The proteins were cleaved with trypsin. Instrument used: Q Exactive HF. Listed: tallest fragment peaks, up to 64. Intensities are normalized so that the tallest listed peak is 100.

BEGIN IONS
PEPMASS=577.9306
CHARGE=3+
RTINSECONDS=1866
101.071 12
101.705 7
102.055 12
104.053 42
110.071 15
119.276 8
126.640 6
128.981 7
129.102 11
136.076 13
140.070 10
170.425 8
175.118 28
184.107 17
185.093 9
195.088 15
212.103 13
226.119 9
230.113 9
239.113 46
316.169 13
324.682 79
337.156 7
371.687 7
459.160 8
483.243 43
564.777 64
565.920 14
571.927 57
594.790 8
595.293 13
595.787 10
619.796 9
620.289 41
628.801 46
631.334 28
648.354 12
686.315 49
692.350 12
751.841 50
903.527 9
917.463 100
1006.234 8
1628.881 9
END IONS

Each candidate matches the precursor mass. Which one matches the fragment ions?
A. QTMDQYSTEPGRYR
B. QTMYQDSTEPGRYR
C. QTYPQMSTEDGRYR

Option A. Totals of matched b and y ions: 9 for A, 7 for B and 3 for C.

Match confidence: near certain, 99%
Fragment annotation:
mz,ion
324.682,y5^2
564.777,y9^2
571.927,prec-H2O^3
751.841,y12^2
686.315,y11^2
628.801,y10^2
483.243,y8^2
104.053,imm M
620.289,y10-NH3^2
175.118,y1
631.334,y5-NH3
212.103,b2-H2O
136.076,imm Y
316.169,y5-NH3^2
102.055,imm E
101.071,a1
648.354,y5
619.796,y10-H2O^2
230.113,b2
459.160,b4-NH3